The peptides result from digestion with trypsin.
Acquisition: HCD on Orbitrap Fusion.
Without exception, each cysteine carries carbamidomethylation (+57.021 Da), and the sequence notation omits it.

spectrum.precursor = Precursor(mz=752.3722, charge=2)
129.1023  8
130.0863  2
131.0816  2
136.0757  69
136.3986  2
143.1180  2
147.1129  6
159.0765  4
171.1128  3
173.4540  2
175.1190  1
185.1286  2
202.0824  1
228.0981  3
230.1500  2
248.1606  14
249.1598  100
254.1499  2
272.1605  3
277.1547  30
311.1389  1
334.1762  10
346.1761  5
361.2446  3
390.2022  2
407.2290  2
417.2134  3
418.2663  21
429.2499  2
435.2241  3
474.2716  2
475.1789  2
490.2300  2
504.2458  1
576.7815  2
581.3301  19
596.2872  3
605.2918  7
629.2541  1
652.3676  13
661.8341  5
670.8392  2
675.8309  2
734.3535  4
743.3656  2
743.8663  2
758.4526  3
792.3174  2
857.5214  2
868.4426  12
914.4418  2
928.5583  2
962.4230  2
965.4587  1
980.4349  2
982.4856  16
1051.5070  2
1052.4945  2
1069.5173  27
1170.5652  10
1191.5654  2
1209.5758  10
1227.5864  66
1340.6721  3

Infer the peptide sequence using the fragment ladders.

The precursor's neutral mass is 1502.730 Da, given m/z 752.3722 and charge 2+.

y ladder from the C-terminus, baseline water + proton = 19.018:
y1 147.1129: +128.0951 = K
y2 248.1606: +101.0477 = T
y3 361.2446: +113.0840 = L/I
y4 418.2663: +57.0217 = G
y5 581.3301: +163.0638 = Y
y6 652.3676: +71.0375 = A
y8 868.4426: +216.0750 = perhaps D + T, or E + S (order unknown)
y9 982.4856: +114.0430 = N
y10 1069.5173: +87.0317 = S
y11 1170.5652: +101.0479 = T
y12 1227.5864: +57.0212 = G
y13 1340.6721: +113.0857 = L/I
Last y ion to whole peptide (MH+): 163.07 = Y

The b series is read from the N-terminus and starts from a proton (1.007):
b2 277.1547: +276.1474 = perhaps L/I + Y (order unknown)
b3 334.1762: +57.0215 = G
b4 435.2241: +101.0479 = T

Sequence with mass gaps: YLGTSN[216.0750 Da]AYGLTK. L stands for leucine or isoleucine, which have the same mass.

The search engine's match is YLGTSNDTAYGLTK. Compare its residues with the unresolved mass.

216.0750 Da is DT, whose residues add up to 216.075.
Whole peptide: calculated 1502.725 Da, measured 1502.730.

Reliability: very high, 99%
Peak assignments: a2 = 249.1598, imm(Y) = 136.0757, y12 = 1227.5864, b2 = 277.1547, y10 = 1069.5173, y4 = 418.2663, y5 = 581.3301, y9 = 982.4856, y2 = 248.1606, y6 = 652.3676, y8 = 868.4426, b3 = 334.1762, y11 = 1170.5652, y12-H2O = 1209.5758, y1-H2O = 129.1023, y12-H2O 2+ = 605.2918, y1 = 147.1129, y13-H2O 2+ = 661.8341, int. GT = 159.0765, y3 = 361.2446, y13 = 1340.6721, b4 = 435.2241, int. LG = 171.1128, int. LGT = 272.1605, b4-H2O = 417.2134, y1-NH3 = 130.0863, y13 2+ = 670.8392, parent-H2O 2+ iso1 = 743.8663, int. GT-CO = 131.0816, y2-H2O = 230.1500, int. LGT-H2O = 254.1499, y10-NH3 = 1052.4945, parent-H2O 2+ = 743.3656, y11-H2O 2+ = 576.7815, y10-H2O = 1051.5070, a4 = 407.2290, int. LG-CO = 143.1180, b5-H2O = 504.2458, y9-NH3 = 965.4587, int. SN = 202.0824